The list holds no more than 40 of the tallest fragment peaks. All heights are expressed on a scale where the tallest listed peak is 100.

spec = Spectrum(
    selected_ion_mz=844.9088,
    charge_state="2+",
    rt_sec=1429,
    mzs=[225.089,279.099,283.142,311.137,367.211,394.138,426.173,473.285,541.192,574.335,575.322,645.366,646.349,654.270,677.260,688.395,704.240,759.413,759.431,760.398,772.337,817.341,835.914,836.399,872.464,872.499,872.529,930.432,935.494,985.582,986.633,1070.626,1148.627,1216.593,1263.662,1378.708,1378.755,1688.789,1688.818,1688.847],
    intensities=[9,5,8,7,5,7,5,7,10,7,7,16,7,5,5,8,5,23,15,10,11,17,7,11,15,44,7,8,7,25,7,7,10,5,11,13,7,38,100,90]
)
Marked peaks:
| m/z | ion |
|---|---|
| 473.285 | y5 |
| 574.335 | y6 |
| 645.366 | y7 |
| 759.413 | y8 |
| 872.499 | y9 |
| 985.582 | y10 |
| 1148.627 | y11 |
| 1263.662 | y12 |
| 1378.708 | y13 |
| 311.137 | b2 |
| 426.173 | b3 |
| 541.192 | b4 |
| 704.240 | b5 |
| 817.341 | b6 |
| 930.432 | b7 |
| 1216.593 | b10 |
| 283.142 | a2 |
| 835.914 | prec-H2O++ |
| 836.399 | prec-NH3++ |
| 1688.847 | prec |
Possible sequences: {"YFDDYLLNATAGGIR": 0.90}
Mods: none
Chemical formula: C77H113N19O24
Monoisotopic mass: 1687.8206 Da
Bonds covered: 9 of 14
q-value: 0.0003
Precursor neutral mass: 1687.803 Da

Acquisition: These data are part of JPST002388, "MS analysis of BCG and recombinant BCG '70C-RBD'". Conditions of this sample: organism: Mycobacterium bovis BCG; medium: Sauton medium; extract: SDS-PAGE gel band, in-gel trypsin digest. Enzymatic digestion was performed using trypsin. For these measurements the instrument was TripleTOF 5600.